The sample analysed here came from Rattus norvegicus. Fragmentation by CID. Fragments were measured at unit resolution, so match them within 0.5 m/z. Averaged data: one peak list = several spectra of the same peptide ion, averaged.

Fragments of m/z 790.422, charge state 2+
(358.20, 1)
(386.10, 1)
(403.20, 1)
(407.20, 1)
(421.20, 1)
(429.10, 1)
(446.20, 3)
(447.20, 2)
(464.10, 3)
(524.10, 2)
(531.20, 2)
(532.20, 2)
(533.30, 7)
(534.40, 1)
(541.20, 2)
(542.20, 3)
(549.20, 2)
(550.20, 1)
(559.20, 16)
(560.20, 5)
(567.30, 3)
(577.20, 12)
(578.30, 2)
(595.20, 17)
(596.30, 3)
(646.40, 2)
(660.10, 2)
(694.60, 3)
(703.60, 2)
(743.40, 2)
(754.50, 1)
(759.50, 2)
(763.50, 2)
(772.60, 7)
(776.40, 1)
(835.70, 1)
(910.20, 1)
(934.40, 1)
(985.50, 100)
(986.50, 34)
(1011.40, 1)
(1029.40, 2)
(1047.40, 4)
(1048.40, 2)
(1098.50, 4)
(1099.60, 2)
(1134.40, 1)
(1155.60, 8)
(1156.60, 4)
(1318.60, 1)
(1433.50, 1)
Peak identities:
y3 446.20
y4 533.30
y8 985.50
y9 1098.50
y10 1155.60
y12^2 703.60
b6 595.20
b9 934.40
b10 1047.40
b5-18 464.10
b6-18 577.20
a6 567.30
y4 M+1 534.40
b6 M+1 596.30
y8 M+1 986.50
b10 M+1 1048.40
y9 M+1 1099.60
y10 M+1 1156.60
Candidate peptides:
#1 SSSYGIPELLSWLK, 0.99
Modified residues: none; Monoisotopic mass: 1578.8294 Da; From protein: Kynurenine/alpha-aminoadipate aminotransferase, mitochondrial (Aadat, Q64602); Order not shown by the fragments: S3-Y4, P7-L9, W12-K14